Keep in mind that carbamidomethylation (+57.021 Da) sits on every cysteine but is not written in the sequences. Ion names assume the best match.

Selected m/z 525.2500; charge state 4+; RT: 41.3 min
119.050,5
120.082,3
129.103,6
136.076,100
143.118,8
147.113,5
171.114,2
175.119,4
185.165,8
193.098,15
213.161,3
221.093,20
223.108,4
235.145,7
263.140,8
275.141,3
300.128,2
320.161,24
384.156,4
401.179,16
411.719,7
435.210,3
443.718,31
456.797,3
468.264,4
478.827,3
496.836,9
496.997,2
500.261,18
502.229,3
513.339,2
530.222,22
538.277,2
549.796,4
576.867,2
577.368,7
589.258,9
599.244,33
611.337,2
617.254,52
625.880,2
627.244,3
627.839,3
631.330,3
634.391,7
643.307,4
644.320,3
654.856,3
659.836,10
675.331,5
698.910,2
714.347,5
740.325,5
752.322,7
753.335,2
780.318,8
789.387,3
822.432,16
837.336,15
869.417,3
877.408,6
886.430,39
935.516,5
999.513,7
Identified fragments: {"129.103": "y1-18", "136.076": "imm(Y)", "147.113": "y1", "185.165": "internal VL-28", "193.098": "internal YG-28", "213.161": "internal VL", "221.093": "internal YG", "235.145": "internal YV-28", "263.140": "internal YV", "300.128": "b5-18^2", "320.161": "internal GYV", "384.156": "b3-17", "401.179": "b3", "411.719": "y7-64^2", "435.210": "y7-17^2", "443.718": "y7^2", "468.264": "y8-64^2", "500.261": "y8^2", "502.229": "a4", "530.222": "b4", "538.277": "y4", "549.796": "y9^2", "589.258": "a5", "599.244": "b5-18", "611.337": "y5-64", "617.254": "b5", "627.244": "internal PNHMM[+15.9949]", "627.839": "y11-64^2", "631.330": "y10^2", "659.836": "y11^2", "675.331": "y5", "740.325": "internal PNHMM[+15.9949]L", "752.322": "a6", "780.318": "b6", "822.432": "y7-64", "837.336": "b7", "886.430": "y7", "935.516": "y8-64", "999.513": "y8"}
Assignment: REDESYGYVLPNHMM[+15.9949]LK
P(correct): 65%
Close rivals: REDESYGYVLPNHM[+15.9949]MLK (35%)
Source protein: Exosome complex component 10 (EXOSC10, Q01780)
Residues: 523-539
Protein's organism: Homo sapiens

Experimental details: The biological source of the sample is Homo sapiens. The digest was prepared with trypsin. Fragmented using HCD.